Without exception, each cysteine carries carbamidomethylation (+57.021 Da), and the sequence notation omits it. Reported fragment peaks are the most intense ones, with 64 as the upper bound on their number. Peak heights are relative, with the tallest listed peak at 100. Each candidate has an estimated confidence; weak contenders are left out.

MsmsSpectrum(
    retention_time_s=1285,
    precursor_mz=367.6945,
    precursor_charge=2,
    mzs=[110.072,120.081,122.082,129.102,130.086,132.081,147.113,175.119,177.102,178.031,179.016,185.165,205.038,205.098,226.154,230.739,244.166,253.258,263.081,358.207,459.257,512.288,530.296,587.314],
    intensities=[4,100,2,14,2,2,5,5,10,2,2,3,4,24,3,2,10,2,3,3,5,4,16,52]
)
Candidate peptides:
1. FGATNPK (near certain)
Modifications: none | Elemental formula: C33H51N9O10 | Monoisotopic mass: 733.3759 Da | Backbone bonds with an ion: 6 of 6 | Taxon: Homo sapiens | Neutral mass: 733.374 Da
Peak identities:
- 120.081: Imm-F
- 129.102: y1-H2O
- 130.086: y1-NH3
- 147.113: y1
- 177.102: a2
- 205.098: b2
- 226.154: y2-H2O
- 244.166: y2
- 358.207: y3
- 459.257: y4
- 512.288: y5-H2O
- 530.296: y5
- 587.314: y6

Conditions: The sample under study is from Homo sapiens. The experiment used HCD for fragmentation.